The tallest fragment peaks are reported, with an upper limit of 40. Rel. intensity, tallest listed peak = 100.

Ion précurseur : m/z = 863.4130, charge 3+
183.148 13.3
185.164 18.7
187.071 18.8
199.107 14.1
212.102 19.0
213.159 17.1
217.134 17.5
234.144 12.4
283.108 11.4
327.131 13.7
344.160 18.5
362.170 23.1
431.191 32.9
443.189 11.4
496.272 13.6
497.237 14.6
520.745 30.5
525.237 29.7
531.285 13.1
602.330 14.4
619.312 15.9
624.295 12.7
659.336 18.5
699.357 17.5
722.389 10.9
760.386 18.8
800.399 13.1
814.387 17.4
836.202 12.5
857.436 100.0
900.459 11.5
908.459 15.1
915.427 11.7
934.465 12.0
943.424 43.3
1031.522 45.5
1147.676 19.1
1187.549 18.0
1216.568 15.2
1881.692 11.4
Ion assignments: 234.144 = y2 +SK; 496.272 = y4 +YV; 659.336 = y5 +Y; 760.386 = y6 +T; 857.436 = y7 +P; 213.159 = b2 +LV; 699.357 = b5 +WHY; 814.387 = b6 +D; 943.424 = b7 +E; 520.745 = b8++ +P; 1187.549 = b9 +F; 185.164 = a2; 915.427 = a7; 187.071 = AD internal; 199.107 = PT internal; 327.131 = YY internal; 344.160 = PTY-H2O internal; 362.170 = PTY internal; 431.191 = PFAD internal
Best hit: LVWHYDEPFADSSAIPTYYVSK (0.99)
Molecular formula: C123H170N26O36 | Calculated monoisotopic mass: 2587.2271 Da | Bond coverage: 11 of 21 | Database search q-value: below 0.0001 | Source protein: asparagine synthase (glutamine-hydrolyzing) (NITMOv2_3394, A0A0K2GFQ5) | Neutral mass: 2587.217 Da | Order taken from the database: L1-V2, W3-Y5, A10-I15, Y19-V20, S21-K22

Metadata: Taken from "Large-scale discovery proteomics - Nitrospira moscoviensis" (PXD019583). Sample species: Nitrospira moscoviensis. Sample conditions: run type: fraction series; strain: M-1; genome: NZ_CP011801.1; material: cells; medium: NOB mineral salts medium with nitrite; setting: membrane bioreactor, steady state; extract: soluble protein fraction, high pH reversed-phase fractionated; fraction: high pH fraction 6. The proteins were cleaved with trypsin. Instrument used: Q Exactive.